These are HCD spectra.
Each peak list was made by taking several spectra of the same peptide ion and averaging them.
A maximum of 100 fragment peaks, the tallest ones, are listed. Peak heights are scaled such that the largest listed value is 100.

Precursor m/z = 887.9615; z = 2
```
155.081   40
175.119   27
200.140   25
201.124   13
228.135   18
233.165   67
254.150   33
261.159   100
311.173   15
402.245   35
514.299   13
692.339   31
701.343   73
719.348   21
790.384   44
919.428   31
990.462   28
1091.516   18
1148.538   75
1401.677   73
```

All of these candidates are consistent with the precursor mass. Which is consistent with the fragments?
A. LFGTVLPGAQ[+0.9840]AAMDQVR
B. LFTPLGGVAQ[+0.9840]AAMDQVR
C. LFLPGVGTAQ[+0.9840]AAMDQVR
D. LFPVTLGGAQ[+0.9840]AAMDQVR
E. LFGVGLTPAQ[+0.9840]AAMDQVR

Option: C; peptide: LFLPGVGTAQ[+0.9840]AAMDQVR. Number of matched b and y ions: 7 for A, 7 for B, 11 for C, 7 for D and 7 for E.

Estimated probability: 0.99
Matched peaks:
261.159 b2
1148.538 y11
1401.677 y14
701.343 y14^2
233.165 a2
790.384 y7
155.081 int. PG
402.245 y3
254.150 int. PGV
919.428 y8
692.339 y14-18^2
990.462 y9
175.119 y1
200.140 int. QV-28
719.348 y6
1091.516 y10
228.135 int. QV
311.173 int. PGVG